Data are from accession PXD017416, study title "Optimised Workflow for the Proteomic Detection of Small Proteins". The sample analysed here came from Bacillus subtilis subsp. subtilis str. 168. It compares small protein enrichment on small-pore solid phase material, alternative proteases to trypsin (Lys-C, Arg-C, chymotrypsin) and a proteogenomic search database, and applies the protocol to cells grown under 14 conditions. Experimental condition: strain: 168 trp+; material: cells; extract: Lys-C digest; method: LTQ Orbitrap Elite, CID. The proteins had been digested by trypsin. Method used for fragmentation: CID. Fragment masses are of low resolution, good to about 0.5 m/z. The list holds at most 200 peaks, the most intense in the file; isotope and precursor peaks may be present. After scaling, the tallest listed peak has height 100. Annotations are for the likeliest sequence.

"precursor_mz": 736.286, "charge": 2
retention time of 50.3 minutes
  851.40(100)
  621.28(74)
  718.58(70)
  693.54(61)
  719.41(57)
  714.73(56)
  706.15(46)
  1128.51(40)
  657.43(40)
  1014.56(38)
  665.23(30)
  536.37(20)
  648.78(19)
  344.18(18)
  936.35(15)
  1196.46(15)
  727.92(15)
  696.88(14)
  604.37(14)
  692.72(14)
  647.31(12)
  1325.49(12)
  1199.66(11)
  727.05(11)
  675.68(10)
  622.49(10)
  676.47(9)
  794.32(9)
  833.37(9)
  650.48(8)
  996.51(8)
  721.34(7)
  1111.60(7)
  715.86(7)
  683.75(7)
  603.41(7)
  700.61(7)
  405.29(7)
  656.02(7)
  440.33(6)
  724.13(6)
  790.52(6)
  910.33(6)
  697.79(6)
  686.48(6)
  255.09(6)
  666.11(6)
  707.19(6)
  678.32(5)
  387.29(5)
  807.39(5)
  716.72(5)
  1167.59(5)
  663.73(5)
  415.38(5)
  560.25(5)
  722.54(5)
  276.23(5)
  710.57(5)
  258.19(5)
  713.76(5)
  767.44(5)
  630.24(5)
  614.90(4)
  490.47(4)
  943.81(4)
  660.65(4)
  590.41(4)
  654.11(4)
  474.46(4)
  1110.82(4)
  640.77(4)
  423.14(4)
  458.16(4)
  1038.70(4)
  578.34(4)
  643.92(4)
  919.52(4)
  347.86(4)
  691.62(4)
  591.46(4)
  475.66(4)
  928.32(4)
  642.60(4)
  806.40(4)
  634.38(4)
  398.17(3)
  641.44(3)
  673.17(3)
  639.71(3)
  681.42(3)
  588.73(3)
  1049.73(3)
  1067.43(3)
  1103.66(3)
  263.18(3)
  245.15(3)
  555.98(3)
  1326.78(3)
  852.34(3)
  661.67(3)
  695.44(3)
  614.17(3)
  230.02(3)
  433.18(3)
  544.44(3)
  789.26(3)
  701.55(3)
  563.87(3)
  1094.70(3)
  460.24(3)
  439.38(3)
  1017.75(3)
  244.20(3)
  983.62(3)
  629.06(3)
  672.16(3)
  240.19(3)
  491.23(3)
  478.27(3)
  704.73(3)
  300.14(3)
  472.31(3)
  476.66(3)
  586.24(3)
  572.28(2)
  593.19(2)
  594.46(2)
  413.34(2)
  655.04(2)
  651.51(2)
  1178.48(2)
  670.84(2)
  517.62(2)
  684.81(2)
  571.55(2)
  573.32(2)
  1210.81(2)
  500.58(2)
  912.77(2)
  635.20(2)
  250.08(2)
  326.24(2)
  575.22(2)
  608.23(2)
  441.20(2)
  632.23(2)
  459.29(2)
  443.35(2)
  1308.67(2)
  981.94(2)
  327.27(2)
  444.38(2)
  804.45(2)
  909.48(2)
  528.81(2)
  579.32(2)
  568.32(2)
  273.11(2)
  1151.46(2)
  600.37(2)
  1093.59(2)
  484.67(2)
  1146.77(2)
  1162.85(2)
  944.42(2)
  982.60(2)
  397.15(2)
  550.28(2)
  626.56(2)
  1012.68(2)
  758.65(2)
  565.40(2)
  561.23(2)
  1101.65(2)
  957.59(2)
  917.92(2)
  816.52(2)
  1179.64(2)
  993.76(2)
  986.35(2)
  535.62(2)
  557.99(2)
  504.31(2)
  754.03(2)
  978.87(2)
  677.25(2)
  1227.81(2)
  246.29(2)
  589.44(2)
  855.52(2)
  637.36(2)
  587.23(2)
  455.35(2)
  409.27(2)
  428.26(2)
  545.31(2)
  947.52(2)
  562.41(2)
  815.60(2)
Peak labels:
- y2+ +EK, 276.23
- y3+ +E, 405.29
- y4+ +M, 536.37
- y5+ +E, 665.23
- y6+ +E, 794.32
- y7+ +G, 851.40
- y8+ +Y, 1014.56
- y9+ +N, 1128.51
- y10+ +A, 1199.66
- y11++ +N, 657.43
- b2+ +[Carbamyl]-DN, 273.11
- b3+ +A, 344.18
- b4+ +N, 458.16
- b5+ +Y, 621.28
- b6+ +G, 678.32
- b7+ +E, 807.39
- b8+ +E, 936.35
- b9+ +M, 1067.43
- b10+ +E, 1196.46
- b11+ +E, 1325.49
- y2-H2O+, 258.19
- y3-H2O+, 387.29
- y5-H2O+, 647.31
- y7-H2O+, 833.37
- b2-H2O+, 255.09
- b3-H2O+, 326.24
- b5-NH3+, 604.37
- b10-H2O+, 1178.48
- a2+, 245.15
- y5+ M+1, 666.11
- y7+ M+1, 852.34
- b10-H2O+ M+1, 1179.64
Best candidate: [Carbamyl]-DNANYGEEMEEK (prob. 85%) / another sequence or form (prob. 15%)
Elemental formula: C58H86N16O27S
Calculated monoisotopic mass: 1470.5569 Da
Backbone bonds with an ion: 11 of 11
Protein: UPF0738 protein YjbL (yjbL, O31610)
Position in protein: 105-116
Taxon: Bacillus subtilis